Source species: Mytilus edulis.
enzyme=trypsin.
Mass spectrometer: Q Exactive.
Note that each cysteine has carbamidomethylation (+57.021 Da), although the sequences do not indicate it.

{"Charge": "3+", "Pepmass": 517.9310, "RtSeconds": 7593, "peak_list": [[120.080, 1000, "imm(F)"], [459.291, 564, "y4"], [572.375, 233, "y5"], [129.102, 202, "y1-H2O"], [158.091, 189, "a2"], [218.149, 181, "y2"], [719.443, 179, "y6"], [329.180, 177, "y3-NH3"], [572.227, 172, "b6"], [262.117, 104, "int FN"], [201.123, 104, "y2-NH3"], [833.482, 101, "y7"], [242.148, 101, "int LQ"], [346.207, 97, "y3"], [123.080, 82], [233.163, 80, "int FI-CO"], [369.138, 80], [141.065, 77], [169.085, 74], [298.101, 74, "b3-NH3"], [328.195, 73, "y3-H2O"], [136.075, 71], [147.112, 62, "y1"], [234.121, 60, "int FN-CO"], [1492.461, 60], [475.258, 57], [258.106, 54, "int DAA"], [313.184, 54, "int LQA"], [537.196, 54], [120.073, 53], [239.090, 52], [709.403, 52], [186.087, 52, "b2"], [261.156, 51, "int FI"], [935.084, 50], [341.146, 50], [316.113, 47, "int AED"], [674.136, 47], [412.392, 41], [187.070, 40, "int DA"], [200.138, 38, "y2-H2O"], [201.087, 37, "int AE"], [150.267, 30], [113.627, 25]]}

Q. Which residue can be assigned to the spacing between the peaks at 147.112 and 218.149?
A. The difference is 71.037, which corresponds to alanine (A), residue mass 71.037.

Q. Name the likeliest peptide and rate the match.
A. NAEDAAFNFILQAK [99%]

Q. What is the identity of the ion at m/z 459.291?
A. m/z 459.291 is y4: the last 4 residues (LQAK), charge 1+.

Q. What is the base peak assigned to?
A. m/z: 120.080 | Ion: imm(F) | Description: the immonium ion of phenylalanine

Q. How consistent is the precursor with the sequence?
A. A theoretical m/z of 517.9316 puts the error at -1.1 ppm.

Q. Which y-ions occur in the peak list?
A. y1, y2, y3, y4, y5, y6 and y7.